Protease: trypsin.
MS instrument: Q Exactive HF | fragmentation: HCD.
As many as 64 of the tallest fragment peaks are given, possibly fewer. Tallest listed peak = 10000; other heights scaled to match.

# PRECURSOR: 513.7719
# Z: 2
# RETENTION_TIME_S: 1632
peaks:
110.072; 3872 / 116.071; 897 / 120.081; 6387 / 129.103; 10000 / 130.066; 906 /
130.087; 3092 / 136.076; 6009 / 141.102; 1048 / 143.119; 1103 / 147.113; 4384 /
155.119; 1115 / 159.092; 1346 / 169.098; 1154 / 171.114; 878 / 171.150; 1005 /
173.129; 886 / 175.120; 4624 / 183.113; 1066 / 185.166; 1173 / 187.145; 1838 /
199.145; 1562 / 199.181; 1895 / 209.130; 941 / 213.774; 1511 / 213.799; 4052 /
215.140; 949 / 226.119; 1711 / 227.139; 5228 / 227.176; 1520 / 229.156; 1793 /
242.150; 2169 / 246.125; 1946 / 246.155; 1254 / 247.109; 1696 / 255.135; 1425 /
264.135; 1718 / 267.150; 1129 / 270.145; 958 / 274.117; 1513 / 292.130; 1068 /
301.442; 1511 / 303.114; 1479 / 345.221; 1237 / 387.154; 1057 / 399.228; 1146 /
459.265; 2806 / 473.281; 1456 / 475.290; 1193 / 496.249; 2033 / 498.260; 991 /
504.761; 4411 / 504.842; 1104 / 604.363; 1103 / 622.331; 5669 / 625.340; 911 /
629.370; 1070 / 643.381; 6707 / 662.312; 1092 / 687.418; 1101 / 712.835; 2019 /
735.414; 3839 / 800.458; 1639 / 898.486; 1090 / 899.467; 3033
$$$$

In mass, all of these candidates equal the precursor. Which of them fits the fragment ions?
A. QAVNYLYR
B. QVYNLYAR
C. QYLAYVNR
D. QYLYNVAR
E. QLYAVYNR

QYLYNVAR, option D. b and y ion matches: 2 for A, 3 for B, 5 for C, 8 for D and 4 for E.

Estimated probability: 99%
Fragment annotation: 175.120 y1, 246.155 y2, 345.221 y3, 459.265 y4, 622.331 y5, 735.414 y6, 898.486 y7, 292.130 b2, 274.117 b2-H2O, 264.135 a2, 504.761 p-H2O++, 136.076 imm Y